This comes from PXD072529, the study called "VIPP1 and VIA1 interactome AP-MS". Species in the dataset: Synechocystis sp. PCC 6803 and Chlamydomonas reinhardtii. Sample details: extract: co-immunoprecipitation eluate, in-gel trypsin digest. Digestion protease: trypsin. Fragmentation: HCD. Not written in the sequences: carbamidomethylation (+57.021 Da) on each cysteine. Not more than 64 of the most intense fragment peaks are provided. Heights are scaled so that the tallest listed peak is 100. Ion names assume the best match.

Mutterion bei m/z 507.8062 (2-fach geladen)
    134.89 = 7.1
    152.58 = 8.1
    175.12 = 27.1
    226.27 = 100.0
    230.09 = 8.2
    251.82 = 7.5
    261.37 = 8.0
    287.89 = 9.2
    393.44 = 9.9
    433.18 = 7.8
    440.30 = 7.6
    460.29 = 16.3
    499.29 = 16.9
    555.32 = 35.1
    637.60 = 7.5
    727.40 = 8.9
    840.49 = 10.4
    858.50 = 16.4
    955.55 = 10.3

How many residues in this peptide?
Residues: 9.

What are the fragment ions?
y1 +R	175.12
y4 +ATL	460.29
y8	858.50
b4	440.30
b5 +D	555.32
b7 +AT	727.40
b8 +L	840.49
p-NH3++	499.29

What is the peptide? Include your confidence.
RLAVDATLR (prob. 95%)

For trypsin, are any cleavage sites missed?
1 in total, after R1.